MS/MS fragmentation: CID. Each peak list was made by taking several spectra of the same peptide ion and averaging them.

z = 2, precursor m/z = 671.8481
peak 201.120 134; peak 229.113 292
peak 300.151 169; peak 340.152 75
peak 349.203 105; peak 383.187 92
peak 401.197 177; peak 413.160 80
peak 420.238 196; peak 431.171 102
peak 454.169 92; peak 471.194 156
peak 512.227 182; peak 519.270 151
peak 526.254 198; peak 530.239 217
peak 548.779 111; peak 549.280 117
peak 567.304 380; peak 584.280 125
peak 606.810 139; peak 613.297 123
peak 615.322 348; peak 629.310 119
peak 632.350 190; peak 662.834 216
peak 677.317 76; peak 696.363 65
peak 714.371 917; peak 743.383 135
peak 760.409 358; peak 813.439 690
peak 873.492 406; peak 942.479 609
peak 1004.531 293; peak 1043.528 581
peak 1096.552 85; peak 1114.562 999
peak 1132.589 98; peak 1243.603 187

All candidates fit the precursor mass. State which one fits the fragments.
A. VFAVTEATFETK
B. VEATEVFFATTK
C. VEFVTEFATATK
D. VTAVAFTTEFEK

(B)

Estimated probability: 0.99
Fragment ions: 201.120 -> a(2) | 229.113 -> b(2) | 300.151 -> b(3) | 349.203 -> y(3) | 383.187 -> b(4)-H2O | 401.197 -> b(4) | 420.238 -> y(4) | 431.171 -> EATE internal | 512.227 -> b(5)-H2O | 530.239 -> b(5) | 548.779 -> y(10)-H2O++ | 549.280 -> y(10)-H2O++ iso1 | 567.304 -> y(5) | 613.297 -> y(11)-H2O++ | 629.310 -> b(6) | 662.834 -> p-H2O++ | 696.363 -> y(6)-H2O | 714.371 -> y(6) | 813.439 -> y(7) | 942.479 -> y(8) | 1043.528 -> y(9) | 1096.552 -> y(10)-H2O | 1114.562 -> y(10) | 1243.603 -> y(11)